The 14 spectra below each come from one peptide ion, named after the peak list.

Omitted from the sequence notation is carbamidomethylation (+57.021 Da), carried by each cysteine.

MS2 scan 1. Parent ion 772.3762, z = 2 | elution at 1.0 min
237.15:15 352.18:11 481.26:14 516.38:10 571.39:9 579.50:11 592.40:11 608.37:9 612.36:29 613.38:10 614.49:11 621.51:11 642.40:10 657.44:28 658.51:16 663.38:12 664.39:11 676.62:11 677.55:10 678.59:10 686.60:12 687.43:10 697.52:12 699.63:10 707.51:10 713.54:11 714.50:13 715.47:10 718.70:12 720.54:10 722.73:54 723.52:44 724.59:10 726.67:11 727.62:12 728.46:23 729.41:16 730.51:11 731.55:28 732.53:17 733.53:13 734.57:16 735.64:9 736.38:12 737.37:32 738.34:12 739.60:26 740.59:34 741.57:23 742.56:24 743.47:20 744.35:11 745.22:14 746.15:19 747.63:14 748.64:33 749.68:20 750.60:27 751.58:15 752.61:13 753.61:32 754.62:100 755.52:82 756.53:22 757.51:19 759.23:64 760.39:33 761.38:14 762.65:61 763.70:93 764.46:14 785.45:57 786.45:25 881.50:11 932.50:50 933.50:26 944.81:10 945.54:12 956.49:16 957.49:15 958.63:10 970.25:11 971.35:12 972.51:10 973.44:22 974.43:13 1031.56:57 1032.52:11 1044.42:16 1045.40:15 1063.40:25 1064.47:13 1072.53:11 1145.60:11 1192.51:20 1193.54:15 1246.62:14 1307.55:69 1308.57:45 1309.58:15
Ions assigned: 785.45 -> y7 | 932.50 -> y8 +F | 1063.40 -> y9 +M | 1192.51 -> y10 +E | 1307.55 -> y11 +D | 722.73 -> y12^2 +H | 237.15 -> b2 +VH | 352.18 -> b3 +D | 481.26 -> b4 +E | 612.36 -> b5 +M | 759.23 -> b6 +F | 763.70 -> parent-H2O^2 | 613.38 -> b5 13C | 760.39 -> b6 13C | 786.45 -> y7 13C | 933.50 -> y8 13C | 1064.47 -> y9 13C | 1193.54 -> y10 13C | 1308.57 -> y11 13C
Assignment: VHDEMFPLEEVAK 0.99
Stretches of unproven order: P7-K13

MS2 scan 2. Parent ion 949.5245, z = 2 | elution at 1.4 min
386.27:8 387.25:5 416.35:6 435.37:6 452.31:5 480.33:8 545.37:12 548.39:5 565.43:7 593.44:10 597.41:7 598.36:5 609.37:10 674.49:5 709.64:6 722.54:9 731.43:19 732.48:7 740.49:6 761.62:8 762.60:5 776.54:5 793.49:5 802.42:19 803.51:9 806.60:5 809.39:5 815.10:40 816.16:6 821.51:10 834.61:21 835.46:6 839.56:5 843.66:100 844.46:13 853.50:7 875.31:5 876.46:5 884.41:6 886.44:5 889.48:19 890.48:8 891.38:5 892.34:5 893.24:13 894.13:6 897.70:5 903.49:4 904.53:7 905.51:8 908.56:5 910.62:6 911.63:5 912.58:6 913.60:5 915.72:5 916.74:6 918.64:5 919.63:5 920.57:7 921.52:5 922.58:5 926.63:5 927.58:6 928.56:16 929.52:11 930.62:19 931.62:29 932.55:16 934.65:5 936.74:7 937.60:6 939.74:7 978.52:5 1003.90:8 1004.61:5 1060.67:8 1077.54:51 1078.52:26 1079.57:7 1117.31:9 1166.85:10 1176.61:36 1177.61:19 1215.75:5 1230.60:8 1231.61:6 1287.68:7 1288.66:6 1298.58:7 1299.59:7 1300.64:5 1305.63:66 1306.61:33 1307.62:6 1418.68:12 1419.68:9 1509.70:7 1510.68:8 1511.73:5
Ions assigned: 416.35 -> y3 +LKR | 545.37 -> y4 +E | 674.49 -> y5 +E | 731.43 -> y6 +G | 802.42 -> y7 +A | 889.48 -> y8 +S | 1077.54 -> y10 +MG | 1176.61 -> y11 +V | 1305.63 -> y12 +E | 1418.68 -> y13 +I | 815.10 -> y15^2 +PL | 843.66 -> y16^2 +G | 893.24 -> y17^2 +V | 480.33 -> b5 | 593.44 -> b6 +I | 722.54 -> b7 +E | 821.51 -> b8 +V | 928.56 -> y9-H2O | 1287.68 -> y12-H2O | 834.61 -> y16-H2O^2 | 934.65 -> b9-H2O | 452.31 -> a5 | 565.43 -> a6 | 793.49 -> a8 | 732.48 -> y6 13C | 890.48 -> y8 13C | 1078.52 -> y10 13C | 1177.61 -> y11 13C | 1306.61 -> y12 13C | 1419.68 -> y13 13C
Assignment: LVGPLIEVMGSAGEELKR 0.99
Stretches of unproven order: P4-L5, M9-G10, L16-R18

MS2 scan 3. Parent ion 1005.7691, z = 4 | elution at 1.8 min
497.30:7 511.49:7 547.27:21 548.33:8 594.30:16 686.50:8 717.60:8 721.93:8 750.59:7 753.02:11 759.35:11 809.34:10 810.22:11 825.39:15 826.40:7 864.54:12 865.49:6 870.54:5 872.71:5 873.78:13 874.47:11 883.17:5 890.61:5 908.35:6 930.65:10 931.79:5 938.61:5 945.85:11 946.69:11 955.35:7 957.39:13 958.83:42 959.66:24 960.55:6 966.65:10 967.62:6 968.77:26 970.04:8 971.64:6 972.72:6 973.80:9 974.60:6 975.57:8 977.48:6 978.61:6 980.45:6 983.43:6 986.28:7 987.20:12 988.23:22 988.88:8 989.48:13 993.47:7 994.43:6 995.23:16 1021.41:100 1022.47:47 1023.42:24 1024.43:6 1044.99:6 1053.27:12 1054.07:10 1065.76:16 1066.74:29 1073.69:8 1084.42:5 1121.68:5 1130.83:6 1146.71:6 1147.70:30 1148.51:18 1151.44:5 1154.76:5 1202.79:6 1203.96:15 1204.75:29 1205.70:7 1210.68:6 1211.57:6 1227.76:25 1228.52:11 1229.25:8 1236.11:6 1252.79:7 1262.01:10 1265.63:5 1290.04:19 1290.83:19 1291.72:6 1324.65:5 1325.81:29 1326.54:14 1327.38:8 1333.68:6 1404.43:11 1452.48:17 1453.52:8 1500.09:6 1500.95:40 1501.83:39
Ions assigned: 547.27 -> y5 | 759.35 -> y7 +PD | 753.02 -> y14^2 | 958.83 -> y18^2 | 1065.76 -> y20^2 +LT | 1203.96 -> y22^2 +LY | 1290.04 -> y24^2 +GD | 825.39 -> b7 | 1021.41 -> b9 +PV | 864.54 -> b17^2 | 945.85 -> b18^2 +Y | 1053.27 -> b20^2 +LT | 548.33 -> y5 13C | 826.40 -> b7 13C | 1022.47 -> b9 13C
Assignment: ILDAHM(ox)QPVPPGVAGDLYLTGIQLAQGYLGRPDLTASR 0.90
Stretches of unproven order: I1-Q7, P8-V9, P10-A14, G15-D16, L19-T20, G21-L24, A25-R31, P32-D33, L34-R38

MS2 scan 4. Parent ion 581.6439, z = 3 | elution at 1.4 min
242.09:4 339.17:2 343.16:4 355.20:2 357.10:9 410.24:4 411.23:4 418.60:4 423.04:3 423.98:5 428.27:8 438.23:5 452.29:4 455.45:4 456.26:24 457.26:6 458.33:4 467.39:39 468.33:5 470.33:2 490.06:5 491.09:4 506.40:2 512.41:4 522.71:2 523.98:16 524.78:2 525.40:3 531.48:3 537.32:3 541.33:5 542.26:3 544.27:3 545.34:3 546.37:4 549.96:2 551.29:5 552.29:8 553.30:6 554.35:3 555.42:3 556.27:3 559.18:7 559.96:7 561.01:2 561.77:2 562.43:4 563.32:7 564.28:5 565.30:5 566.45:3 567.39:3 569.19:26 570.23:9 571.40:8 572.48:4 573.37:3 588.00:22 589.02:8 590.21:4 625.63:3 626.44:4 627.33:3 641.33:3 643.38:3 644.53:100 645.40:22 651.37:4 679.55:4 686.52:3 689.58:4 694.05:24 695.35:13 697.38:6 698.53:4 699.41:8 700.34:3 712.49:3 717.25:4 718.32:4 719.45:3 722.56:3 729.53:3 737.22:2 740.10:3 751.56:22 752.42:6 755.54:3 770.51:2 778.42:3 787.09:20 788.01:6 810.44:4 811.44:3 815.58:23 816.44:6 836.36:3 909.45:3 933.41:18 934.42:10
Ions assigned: 552.29 -> y4 | 699.41 -> y5 +F | 836.36 -> y6 +H | 933.41 -> y7 +P | 467.39 -> y7^2 | 523.98 -> y8^2 +I | 588.00 -> y10^2 +GA | 644.53 -> y11^2 +I | 694.05 -> y12^2 +V | 751.56 -> y13^2 +D | 787.09 -> y14^2 +A | 815.58 -> y15^2 +G | 242.09 -> b3 +LGA | 357.10 -> b4 +D | 456.26 -> b5 +V | 569.19 -> b6 +I | 626.44 -> b7 +G | 697.38 -> b8 +A | 810.44 -> b9 +I | 457.26 -> b5 13C | 570.23 -> b6 13C | 698.53 -> b8 13C | 700.34 -> y5 13C | 934.42 -> y7 13C
Assignment: LGADVIGAIPHFEFTR 0.99
Stretches of unproven order: E13-R16

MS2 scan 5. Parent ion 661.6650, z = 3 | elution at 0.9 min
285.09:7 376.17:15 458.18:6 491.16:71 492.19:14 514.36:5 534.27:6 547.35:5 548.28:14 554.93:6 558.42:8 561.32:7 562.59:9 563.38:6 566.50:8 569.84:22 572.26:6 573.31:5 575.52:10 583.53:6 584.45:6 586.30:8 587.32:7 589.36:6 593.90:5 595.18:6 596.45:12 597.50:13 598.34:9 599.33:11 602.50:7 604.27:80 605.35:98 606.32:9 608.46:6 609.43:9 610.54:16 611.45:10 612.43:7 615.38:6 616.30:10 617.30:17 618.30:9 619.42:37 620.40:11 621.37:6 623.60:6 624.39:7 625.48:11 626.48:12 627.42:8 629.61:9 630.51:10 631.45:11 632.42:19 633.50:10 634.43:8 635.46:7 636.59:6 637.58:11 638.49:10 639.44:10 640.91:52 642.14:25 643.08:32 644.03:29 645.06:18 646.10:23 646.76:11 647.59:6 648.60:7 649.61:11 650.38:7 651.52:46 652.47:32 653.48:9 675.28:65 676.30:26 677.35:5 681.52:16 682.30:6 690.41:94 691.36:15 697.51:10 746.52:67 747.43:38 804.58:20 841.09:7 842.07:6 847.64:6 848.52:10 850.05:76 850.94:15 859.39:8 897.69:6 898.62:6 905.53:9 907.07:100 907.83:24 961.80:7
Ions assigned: 376.17 -> y3 +SNR | 491.16 -> y4 +D | 604.27 -> y5 +I | 675.28 -> y6 +A | 746.52 -> y7 +A | 859.39 -> y8 +L | 850.05 -> y15^2 | 907.07 -> y16^2 +N | 605.35 -> y16^3 | 285.09 -> b3 +AVN | 609.43 -> b6 +PNI | 619.42 -> b11^2 | 690.41 -> b13^2 +AA | 804.58 -> b15^2 +ID | 586.30 -> y5-H2O | 492.19 -> y4 13C | 676.30 -> y6 13C | 747.43 -> y7 13C
Assignment: AVNPNIRDDELAAIDSNR 0.99
Stretches of unproven order: A1-V2, P4-I6, R7-E10, S16-R18

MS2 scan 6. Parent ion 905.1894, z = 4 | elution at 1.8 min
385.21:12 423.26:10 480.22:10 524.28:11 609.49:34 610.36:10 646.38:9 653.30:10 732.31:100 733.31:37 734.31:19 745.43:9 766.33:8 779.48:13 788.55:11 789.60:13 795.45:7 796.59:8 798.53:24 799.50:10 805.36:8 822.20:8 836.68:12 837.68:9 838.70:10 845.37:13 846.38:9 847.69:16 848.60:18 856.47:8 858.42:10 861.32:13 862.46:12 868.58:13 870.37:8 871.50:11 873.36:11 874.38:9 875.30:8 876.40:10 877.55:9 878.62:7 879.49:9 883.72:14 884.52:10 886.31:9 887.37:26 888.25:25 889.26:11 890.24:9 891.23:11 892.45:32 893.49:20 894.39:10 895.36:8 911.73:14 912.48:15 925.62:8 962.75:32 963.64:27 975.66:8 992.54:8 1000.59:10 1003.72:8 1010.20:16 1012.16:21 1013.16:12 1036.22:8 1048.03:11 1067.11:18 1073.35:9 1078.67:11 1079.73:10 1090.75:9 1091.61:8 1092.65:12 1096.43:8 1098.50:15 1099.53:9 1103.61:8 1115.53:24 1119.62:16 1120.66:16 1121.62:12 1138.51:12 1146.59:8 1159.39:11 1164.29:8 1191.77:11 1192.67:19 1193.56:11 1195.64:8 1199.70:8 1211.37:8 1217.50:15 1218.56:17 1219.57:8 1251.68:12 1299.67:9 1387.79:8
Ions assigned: 845.37 -> y8 | 992.54 -> y9 +F | 1217.50 -> y11 +PQ | 609.49 -> y11^2 | 385.21 -> b4 | 1119.62 -> b20^2 | 1199.70 -> y11-H2O | 732.31 -> y7 or b7 | 798.53 -> y14^2 or b14^2 | 962.75 -> y17^2 or b17^2 | 1012.16 -> y18^2 or b18^2
Assignment: TALVPYSAEQMYQLVNDVQSYPQFLPGCVGSR 0.90
Stretches of unproven order: T1-V4, P5-S20, P22-Q23, L25-R32

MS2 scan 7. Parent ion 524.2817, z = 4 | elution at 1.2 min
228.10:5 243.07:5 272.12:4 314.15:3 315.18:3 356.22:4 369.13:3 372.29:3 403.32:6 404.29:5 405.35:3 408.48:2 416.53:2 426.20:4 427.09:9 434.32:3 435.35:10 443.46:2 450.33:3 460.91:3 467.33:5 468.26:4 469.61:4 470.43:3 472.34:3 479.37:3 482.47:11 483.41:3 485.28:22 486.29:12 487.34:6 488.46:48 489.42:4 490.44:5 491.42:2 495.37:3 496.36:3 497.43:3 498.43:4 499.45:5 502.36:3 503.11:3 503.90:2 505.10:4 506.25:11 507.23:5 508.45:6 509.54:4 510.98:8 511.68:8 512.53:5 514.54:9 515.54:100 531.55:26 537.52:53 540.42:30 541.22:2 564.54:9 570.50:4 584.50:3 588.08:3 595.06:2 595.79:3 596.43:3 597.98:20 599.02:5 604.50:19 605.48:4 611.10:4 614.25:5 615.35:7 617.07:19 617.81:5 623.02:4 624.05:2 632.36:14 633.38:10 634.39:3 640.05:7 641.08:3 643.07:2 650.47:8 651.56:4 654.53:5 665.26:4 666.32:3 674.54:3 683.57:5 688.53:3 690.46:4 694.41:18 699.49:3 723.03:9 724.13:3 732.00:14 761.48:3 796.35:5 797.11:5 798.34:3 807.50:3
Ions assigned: 511.68 -> y10^2 | 540.42 -> y11^2 +G | 604.50 -> y12^2 +Q | 427.09 -> y13^3 +A | 732.00 -> y15^2 +PS | 488.46 -> y15^3 | 228.10 -> b2 +LN | 485.28 -> b5 +SAV | 632.36 -> b6 +F | 723.03 -> y15-H2O^2
Assignment: LNSAVFPSAQGGPLMHVIAGK 0.99
Stretches of unproven order: L1-N2, S3-V5, P7-S8, G12-K21

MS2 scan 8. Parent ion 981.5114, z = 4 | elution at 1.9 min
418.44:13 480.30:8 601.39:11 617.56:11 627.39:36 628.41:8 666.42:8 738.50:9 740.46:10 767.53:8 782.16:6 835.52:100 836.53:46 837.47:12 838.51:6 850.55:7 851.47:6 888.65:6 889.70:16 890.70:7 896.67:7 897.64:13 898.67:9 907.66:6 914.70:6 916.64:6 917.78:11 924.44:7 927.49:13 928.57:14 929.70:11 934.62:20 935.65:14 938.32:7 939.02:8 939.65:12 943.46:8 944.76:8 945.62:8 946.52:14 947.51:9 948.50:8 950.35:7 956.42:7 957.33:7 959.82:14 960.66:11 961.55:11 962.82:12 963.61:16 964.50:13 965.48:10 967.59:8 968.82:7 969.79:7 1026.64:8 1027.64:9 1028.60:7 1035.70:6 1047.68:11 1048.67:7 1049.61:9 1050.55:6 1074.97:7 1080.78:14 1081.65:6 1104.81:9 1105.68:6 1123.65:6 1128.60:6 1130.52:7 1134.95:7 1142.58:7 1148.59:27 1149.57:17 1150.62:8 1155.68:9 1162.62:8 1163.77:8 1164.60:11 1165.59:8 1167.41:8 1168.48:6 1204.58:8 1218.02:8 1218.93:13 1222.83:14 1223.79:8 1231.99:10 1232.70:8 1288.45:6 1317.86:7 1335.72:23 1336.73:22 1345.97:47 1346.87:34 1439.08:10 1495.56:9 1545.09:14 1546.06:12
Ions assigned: 601.39 -> y5 | 738.50 -> y6 +H | 835.52 -> y7 +P | 418.44 -> y7^2 | 1047.68 -> y9 +LV | 617.56 -> y10^2 +W | 917.78 -> y15^2 | 1218.93 -> y32^3 | 1148.59 -> b11 | 1123.65 -> b21^2 | 1167.41 -> b22^2 +S | 1231.99 -> b23^2 +E | 1288.45 -> b24^2 +L | 1345.97 -> b25^2 +D | 897.64 -> b25^3 | 1439.08 -> b26^2 +W | 959.82 -> b26^3 | 1545.09 -> b28^2 +LV | 666.42 -> b7-H2O | 1222.83 -> b23-H2O^2 | 934.62 -> y8 or b9 | 1495.56 -> y26^2 or b27^2 | 836.53 -> y7 13C | 1048.67 -> y9 13C | 1149.57 -> b11 13C
Assignment: VAVTELAHIVDETLAANNLDRSELDWLVPHQANLR 0.99
Stretches of unproven order: V1-V3, T4-D11, E12-D20, L27-V28, Q31-R35

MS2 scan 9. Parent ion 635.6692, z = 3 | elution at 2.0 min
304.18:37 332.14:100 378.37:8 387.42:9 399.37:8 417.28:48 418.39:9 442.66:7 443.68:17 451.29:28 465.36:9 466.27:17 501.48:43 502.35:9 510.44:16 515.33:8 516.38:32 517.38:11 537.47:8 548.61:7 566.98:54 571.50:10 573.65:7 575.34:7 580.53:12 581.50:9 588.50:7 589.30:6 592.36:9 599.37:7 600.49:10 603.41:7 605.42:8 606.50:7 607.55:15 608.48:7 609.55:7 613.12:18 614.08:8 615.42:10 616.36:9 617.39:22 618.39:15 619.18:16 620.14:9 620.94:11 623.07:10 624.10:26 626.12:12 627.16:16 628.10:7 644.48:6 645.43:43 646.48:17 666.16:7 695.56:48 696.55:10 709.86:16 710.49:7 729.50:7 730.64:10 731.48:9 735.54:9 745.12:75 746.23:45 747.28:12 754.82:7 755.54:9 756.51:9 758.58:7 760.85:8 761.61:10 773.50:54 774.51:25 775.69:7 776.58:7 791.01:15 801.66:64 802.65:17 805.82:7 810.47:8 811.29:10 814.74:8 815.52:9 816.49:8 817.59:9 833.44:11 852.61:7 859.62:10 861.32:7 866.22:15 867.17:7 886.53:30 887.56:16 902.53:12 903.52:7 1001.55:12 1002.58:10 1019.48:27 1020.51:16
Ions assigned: 304.18 -> y2 +ER | 417.28 -> y3 +L | 516.38 -> y4 +V | 645.43 -> y5 +E | 773.50 -> y6 +Q | 886.53 -> y7 +I | 580.53 -> y10^2 +SSV | 758.58 -> y13^2 +NEL | 833.44 -> b7 | 1019.48 -> b9 +SV | 510.44 -> b9^2 | 566.98 -> b10^2 +I | 695.56 -> b12^2 +QE | 745.12 -> b13^2 +V | 801.66 -> b14^2 +L | 866.22 -> b15^2 +E | 1001.55 -> b9-H2O | 501.48 -> b9-H2O^2 | 418.39 -> y3 13C | 517.38 -> y4 13C | 646.48 -> y5 13C | 774.51 -> y6 13C | 887.56 -> y7 13C | 1002.58 -> b9-H2O 13C | 1020.51 -> b9 13C
Assignment: FEINELSSVIQEVLER 0.99
Stretches of unproven order: F1-I3, N4-L6, S8-V9

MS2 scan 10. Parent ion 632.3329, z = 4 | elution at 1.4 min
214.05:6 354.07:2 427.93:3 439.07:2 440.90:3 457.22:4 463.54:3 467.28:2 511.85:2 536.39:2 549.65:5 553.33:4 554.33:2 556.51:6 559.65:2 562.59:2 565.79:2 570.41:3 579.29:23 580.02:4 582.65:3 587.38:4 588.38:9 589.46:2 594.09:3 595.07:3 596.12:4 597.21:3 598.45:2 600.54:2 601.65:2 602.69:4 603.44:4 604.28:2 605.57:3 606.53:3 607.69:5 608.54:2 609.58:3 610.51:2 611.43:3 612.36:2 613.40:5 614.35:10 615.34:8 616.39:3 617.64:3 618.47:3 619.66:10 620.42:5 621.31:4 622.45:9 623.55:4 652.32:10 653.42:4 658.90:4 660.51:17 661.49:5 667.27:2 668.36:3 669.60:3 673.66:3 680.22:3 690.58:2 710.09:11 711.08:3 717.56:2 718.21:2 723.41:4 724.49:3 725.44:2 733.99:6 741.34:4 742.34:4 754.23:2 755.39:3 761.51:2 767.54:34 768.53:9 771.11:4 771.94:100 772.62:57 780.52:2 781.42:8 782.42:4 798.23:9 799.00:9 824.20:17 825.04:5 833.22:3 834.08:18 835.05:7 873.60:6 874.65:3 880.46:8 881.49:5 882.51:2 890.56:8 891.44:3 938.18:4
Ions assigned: 660.51 -> y11^2 | 710.09 -> y12^2 +V | 767.54 -> y13^2 +D | 824.20 -> y14^2 +L | 771.94 -> y20^3 | 214.05 -> b2 +VN | 553.33 -> b5 +PEL | 652.32 -> b6 +V | 781.42 -> b7 +E | 880.46 -> b8 +V | 653.42 -> b6 13C | 782.42 -> b7 13C | 881.49 -> b8 13C
Assignment: VNPELVEVLDVDSLAIHEEHLR 0.98
Stretches of unproven order: V1-N2, P3-L5, D12-R22

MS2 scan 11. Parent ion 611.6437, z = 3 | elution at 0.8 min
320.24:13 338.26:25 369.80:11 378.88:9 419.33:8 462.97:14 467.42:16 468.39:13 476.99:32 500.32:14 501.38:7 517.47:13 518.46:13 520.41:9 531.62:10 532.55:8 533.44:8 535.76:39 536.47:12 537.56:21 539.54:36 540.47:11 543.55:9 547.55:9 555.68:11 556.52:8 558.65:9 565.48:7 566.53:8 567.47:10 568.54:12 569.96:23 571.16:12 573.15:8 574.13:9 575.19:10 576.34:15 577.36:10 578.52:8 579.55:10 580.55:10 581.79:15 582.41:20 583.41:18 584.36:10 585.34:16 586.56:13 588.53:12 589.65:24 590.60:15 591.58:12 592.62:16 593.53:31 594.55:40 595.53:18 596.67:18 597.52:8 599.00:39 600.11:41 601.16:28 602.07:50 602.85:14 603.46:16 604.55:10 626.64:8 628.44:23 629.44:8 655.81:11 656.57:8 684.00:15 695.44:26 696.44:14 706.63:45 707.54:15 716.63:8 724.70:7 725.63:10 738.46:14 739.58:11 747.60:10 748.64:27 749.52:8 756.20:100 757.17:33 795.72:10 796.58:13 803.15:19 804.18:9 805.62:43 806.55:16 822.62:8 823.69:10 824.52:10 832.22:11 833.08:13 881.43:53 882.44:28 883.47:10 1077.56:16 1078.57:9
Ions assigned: 338.26 -> y2 +YR | 582.41 -> y4 +DE | 695.44 -> y5 +L | 881.43 -> y6 +W | 1077.56 -> y8 +PV | 539.54 -> y8^2 | 603.46 -> y9^2 +Q | 500.32 -> b4 | 628.44 -> b5 +K | 378.88 -> b6^2 +Q | 476.99 -> b8^2 +PV | 569.96 -> b9^2 +W | 626.64 -> b10^2 +L | 684.00 -> b11^2 +D | 748.64 -> b12^2 +E | 320.24 -> y2-H2O | 738.46 -> b6-H2O | 629.44 -> b5 13C | 696.44 -> y5 13C | 882.44 -> y6 13C | 1078.57 -> y8 13C
Assignment: LRDDKQPVWLDEYR 0.99
Stretches of unproven order: L1-D4, P7-V8, Y13-R14

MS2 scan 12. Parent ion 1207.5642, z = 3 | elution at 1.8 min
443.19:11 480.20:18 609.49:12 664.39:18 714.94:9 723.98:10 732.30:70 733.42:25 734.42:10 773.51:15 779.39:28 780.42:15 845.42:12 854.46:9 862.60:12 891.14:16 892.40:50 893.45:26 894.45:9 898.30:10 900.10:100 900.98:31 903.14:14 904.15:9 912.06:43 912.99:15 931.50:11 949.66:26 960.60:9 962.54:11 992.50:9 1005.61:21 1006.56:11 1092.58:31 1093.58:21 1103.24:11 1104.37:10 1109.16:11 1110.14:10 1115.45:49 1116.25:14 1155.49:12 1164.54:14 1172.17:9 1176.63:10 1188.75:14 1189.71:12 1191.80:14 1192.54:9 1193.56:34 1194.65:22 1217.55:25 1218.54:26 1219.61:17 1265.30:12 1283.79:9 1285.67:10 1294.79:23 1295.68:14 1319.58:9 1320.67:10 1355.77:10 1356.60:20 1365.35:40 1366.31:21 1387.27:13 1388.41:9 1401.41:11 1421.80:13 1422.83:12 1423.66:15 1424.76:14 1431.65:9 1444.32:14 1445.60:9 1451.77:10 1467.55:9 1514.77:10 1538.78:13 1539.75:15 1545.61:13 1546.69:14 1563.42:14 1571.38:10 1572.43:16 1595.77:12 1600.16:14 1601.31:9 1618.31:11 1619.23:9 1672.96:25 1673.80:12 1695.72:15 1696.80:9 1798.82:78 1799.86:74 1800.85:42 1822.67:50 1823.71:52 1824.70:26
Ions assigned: 480.20 -> y4 | 664.39 -> y6 +AL | 779.39 -> y7 +D | 1005.61 -> y9 +LL | 1092.58 -> y10 +S | 1193.56 -> y11 +T | 1294.79 -> y12 +T | 1423.66 -> y13 +E | 1538.78 -> y14 +D | 1798.82 -> y16 +PY | 900.10 -> y16^2 | 949.66 -> y17^2 +V | 1115.45 -> y30^3 | 1431.65 -> b13 | 862.60 -> b15^2 +YE | 1822.67 -> b16 +V | 912.06 -> b16^2 | 960.60 -> b17^2 +P | 1265.30 -> b22^2 | 1421.80 -> b25^2 +SLL | 1514.77 -> b27^2 +DA | 1571.38 -> b28^2 +L | 1176.63 -> y11-NH3 | 892.40 -> y8 or b8 | 1365.35 -> y24^2 or b24^2 | 780.42 -> y7 13C | 1006.56 -> y9 13C | 1093.58 -> y10 13C | 1194.65 -> y11 13C | 1295.68 -> y12 13C | 1424.76 -> y13 13C | 1539.75 -> y14 13C | 1799.86 -> y16 13C | 1823.71 -> b16 13C
Assignment: YNPETDTAPHSAFYEVPYDETTSLLDALGYIK 0.99
Stretches of unproven order: Y1-N2, P3-F13, Y14-E15, G29-K32

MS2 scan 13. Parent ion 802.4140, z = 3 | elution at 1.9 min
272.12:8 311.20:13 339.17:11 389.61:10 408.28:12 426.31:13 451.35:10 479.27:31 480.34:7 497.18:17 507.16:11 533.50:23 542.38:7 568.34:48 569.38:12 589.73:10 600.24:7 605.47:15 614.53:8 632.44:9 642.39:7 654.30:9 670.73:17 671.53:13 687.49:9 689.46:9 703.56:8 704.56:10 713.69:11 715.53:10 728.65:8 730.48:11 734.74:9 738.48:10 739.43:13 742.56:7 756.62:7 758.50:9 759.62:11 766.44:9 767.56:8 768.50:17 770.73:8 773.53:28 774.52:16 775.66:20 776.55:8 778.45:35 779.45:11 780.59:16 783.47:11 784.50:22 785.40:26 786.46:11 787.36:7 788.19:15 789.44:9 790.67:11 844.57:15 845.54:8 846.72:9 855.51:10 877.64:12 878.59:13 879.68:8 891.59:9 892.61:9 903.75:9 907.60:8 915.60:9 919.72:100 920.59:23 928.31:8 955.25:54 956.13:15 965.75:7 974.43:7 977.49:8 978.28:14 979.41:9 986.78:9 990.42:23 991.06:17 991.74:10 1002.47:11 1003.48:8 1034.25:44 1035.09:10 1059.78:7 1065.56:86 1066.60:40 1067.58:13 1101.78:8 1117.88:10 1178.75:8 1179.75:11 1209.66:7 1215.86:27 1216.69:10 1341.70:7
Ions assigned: 451.35 -> y3 +YIR | 768.50 -> y5 +WM | 855.51 -> y6 +S | 1065.56 -> y8 +PI | 533.50 -> y8^2 | 1178.75 -> y9 +L | 919.72 -> y16^2 | 955.25 -> y17^2 +A | 1034.25 -> y19^2 +SA | 339.17 -> b4 | 426.31 -> b5 +S | 497.18 -> b6 +A | 568.34 -> b7 +A | 614.53 -> b14^2 | 978.28 -> b20^2 | 1059.78 -> b21^2 +Y | 408.28 -> b5-H2O | 1209.66 -> b14-H2O | 569.38 -> b7 13C | 1066.60 -> y8 13C
Assignment: (pyro)-QGAVSAAPFGSASILPISWMYIR 0.99
Stretches of unproven order: Q1-V4, P8-I14, P16-I17, W19-M20, I22-R23

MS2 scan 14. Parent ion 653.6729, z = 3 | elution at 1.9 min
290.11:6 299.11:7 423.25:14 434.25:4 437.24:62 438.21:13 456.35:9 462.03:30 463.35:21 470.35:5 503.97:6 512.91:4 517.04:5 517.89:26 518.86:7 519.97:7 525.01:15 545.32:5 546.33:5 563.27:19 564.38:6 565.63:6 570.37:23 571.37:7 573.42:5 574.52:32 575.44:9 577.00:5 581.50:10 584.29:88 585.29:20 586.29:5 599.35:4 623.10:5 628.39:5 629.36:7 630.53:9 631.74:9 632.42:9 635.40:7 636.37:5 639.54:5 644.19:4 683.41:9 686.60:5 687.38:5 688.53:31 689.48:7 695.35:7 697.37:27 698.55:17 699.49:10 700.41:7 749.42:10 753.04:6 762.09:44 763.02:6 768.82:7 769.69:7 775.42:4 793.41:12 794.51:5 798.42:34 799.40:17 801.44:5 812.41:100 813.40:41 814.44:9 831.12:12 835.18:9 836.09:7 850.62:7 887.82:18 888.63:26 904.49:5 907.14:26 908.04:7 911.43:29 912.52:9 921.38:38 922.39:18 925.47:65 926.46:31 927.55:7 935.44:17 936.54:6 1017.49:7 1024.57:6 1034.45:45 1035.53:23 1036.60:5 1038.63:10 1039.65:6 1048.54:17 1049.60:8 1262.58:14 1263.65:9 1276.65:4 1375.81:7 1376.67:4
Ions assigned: 423.25 -> y3 +FEK | 570.37 -> y4 +F | 683.41 -> y5 +L | 798.42 -> y6 +D | 911.43 -> y7 +L | 456.35 -> y7^2 | 1024.57 -> y8 +I | 512.91 -> y8^2 | 577.00 -> y9^2 +Q | 887.82 -> y14^2 | 935.44 -> b8 | 1048.54 -> b9 +I | 525.01 -> b9^2 | 581.50 -> b10^2 +L | 1276.65 -> b11 +D | 695.35 -> b12^2 +L | 907.14 -> b15^2 +FFE | 632.42 -> y10-H2O^2 | 571.37 -> y4 13C | 799.40 -> y6 13C | 912.52 -> y7 13C | 936.54 -> b8 13C | 1049.60 -> b9 13C
Assignment: ALQYTTEQILDLFFEK 0.90
Stretches of unproven order: A1-L2, Q3-E7, F14-E15

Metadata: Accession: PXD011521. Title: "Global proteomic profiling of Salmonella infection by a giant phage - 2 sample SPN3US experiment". For digestion, trypsin was used. Source instrument: LTQ Orbitrap Velos. Fragment tolerance: 0.5 m/z.